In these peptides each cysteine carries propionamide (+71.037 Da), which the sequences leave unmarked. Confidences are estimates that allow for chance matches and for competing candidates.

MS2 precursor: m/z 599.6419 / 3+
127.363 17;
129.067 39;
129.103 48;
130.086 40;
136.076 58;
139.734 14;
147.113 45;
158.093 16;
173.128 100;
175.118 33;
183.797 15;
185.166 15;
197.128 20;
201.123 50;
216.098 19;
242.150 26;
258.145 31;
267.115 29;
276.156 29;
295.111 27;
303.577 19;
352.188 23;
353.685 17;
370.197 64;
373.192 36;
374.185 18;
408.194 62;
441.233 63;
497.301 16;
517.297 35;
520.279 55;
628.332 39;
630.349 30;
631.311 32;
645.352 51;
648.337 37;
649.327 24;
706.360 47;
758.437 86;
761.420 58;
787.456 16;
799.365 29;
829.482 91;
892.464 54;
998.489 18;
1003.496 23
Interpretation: M[+15.9949]FLLQGAQMLQMLEK
Match confidence: 0.99
Next best: -
Modifications: oxidation on M1 | Chemical formula: C79H133N19O22S3 | Precursor error: +0.2 ppm | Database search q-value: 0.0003 | Precursor neutral mass: 1795.904 Da
Identified fragments: {"y1": 147.113, "y2": 276.156, "y4": 520.279, "y5": 648.337, "y6": 761.420, "y7": 892.464, "b2": 295.111, "b3": 408.194, "b6": 706.360, "y1-H2O": 129.103, "y1-NH3": 130.086, "y2-H2O": 258.145, "y5-NH3": 631.311, "y8-NH3": 1003.496, "a2": 267.115, "internal-QML": 373.192}

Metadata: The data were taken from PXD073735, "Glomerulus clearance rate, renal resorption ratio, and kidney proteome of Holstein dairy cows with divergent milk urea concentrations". The specimen is from Bos taurus. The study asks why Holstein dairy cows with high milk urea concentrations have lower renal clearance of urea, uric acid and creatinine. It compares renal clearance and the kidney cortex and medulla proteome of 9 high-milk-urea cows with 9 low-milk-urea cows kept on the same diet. Conditions of this sample: strain: German Holstein; material: kidney cortex and medulla; medium: total mixed ration, 15% crude protein. The protease used was trypsin. Run on Q Exactive HF.